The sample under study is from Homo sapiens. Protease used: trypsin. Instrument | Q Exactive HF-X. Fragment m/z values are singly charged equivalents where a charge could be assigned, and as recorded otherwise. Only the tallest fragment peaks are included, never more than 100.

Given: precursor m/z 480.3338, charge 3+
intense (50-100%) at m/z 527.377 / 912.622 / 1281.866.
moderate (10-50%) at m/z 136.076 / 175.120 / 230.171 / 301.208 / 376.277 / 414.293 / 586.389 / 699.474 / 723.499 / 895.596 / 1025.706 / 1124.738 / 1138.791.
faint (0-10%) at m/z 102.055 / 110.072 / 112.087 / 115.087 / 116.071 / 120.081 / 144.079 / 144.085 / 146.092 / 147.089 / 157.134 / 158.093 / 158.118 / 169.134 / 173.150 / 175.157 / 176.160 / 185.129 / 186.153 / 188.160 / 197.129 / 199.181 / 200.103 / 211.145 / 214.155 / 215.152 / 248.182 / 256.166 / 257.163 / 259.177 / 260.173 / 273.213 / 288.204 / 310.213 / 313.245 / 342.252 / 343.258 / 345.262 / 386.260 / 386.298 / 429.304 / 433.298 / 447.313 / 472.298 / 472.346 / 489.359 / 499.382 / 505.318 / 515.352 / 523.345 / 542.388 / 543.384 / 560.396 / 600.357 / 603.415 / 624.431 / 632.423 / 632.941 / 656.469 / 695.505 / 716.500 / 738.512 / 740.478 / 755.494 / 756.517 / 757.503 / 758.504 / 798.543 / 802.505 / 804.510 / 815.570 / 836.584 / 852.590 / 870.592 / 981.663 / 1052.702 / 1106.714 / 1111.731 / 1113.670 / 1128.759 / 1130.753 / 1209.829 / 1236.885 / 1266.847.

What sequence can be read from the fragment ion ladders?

Converting the precursor at m/z 480.3338 (3+) to neutral mass gives 1437.980 Da.

Reading from the C-terminal end, the y series starts at water plus a proton (19.018):
y1 175.120: +156.102 = R
y3 603.415: +428.295 = a gap that could be A + K(+229.16)
y4 716.500: +113.085 = L/I
y5 815.570: +99.070 = V
y6 912.622: +97.052 = P
y7 1025.706: +113.084 = L/I
y8 1138.791: +113.085 = L/I
Step from the final y ion to the whole peptide (MH+): 300.20 = A with the terminal +229.16

From the N-terminus, the b series, with one proton (1.007) as its origin:
b1 301.208: +300.201 = A with the terminal +229.16
b2 414.293: +113.085 = L/I
b3 527.377: +113.084 = L/I
b4 624.431: +97.054 = P
b5 723.499: +99.068 = V
b6 836.584: +113.085 = L/I
From the last b ion to the whole peptide (MH+, less water): 584.39 = an open gap

These steps get as far as [+229.1629]-ALLPVL[428.295]R, leaving the gaps open. Any L could be I.

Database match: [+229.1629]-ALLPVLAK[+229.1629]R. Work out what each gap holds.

428.295: AK[+229.1629], 428.295 by calculation
Calculated mass 1437.980 Da; observed 1437.980 Da.

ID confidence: almost certain
Peak identities: 112.087 -> immonium R-NH3; 157.134 -> internal LA-CO; 158.093 -> y_1-NH3; 169.134 -> internal PV-CO; 175.120 -> y_1; 185.129 -> internal LA; 197.129 -> internal PV; 211.145 -> internal LP; 230.171 -> whole tag; 273.213 -> a_1; 301.208 -> b_1; 310.213 -> internal LPV; 386.298 -> a_2; 414.293 -> b_2; 429.304 -> internal AK[+229.1629]; 499.382 -> a_3; 515.352 -> y_2-NH3; 527.377 -> b_3; 542.388 -> internal LAK[+229.1629]; 586.389 -> y_3-NH3; 603.415 -> y_3; 624.431 -> b_4; 632.941 -> b_8^2; 695.505 -> a_5; 699.474 -> y_4-NH3; 716.500 -> y_4; 723.499 -> b_5; 738.512 -> internal PVLAK[+229.1629]; 798.543 -> y_5-NH3; 815.570 -> y_5; 836.584 -> b_6; 895.596 -> y_6-NH3; 912.622 -> y_6; 1025.706 -> y_7; 1138.791 -> y_8